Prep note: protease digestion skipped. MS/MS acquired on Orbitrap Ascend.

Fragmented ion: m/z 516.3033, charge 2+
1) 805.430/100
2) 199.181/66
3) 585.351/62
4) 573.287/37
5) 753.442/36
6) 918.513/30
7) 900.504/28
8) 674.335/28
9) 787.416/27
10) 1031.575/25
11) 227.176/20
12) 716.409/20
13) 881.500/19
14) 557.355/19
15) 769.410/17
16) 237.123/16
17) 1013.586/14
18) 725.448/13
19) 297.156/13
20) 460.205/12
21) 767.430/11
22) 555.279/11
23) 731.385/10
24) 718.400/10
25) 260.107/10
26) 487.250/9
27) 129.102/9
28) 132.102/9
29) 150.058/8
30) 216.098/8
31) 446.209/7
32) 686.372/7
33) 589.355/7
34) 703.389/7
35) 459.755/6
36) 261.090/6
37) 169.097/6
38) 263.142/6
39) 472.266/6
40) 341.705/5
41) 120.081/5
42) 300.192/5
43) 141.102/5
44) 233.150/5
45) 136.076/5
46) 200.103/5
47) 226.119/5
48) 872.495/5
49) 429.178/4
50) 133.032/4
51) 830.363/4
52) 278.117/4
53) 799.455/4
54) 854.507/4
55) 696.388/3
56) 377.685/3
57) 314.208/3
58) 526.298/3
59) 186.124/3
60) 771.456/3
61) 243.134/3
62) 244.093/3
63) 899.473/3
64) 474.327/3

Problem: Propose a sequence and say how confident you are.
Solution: ILSEDKLTI 0.99

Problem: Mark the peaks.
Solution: 805.430 = y7, 199.181 = a2, 918.513 = y8, 900.504 = b8, 787.416 = y7-H2O, 227.176 = b2, 460.205 = internal SEDK, 718.400 = y6, 132.102 = y1, 686.372 = b6, 589.355 = y5, 233.150 = y2, 799.455 = b7, 314.208 = b3, 771.456 = a7, 474.327 = y4
Likely interfering peptide: RPAFIPAQM (2+), giving 150.058 = y1, 278.117 = y2, 446.209 = y4, 472.266 = b4, 585.351 = b5, 753.442 = b7, 881.500 = b8